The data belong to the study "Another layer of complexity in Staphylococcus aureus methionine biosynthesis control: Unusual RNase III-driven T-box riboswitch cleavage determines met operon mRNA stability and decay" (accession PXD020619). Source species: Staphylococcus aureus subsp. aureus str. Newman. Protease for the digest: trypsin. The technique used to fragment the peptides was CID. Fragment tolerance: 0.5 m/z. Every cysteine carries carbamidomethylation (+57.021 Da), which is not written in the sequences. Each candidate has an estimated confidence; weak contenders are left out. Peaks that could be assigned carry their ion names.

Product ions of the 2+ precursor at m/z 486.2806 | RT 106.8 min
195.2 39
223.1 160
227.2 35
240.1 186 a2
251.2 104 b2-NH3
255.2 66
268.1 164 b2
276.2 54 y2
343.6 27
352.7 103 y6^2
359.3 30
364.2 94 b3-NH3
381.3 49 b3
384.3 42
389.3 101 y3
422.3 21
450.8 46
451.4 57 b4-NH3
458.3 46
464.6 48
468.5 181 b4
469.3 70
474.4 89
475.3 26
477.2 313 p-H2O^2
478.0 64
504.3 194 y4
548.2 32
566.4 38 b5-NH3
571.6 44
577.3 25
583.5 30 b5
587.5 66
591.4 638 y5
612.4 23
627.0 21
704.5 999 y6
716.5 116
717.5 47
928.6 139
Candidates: {"(+26.02)-QILSDLTR": "leaning"}
Observed mass: 970.547 Da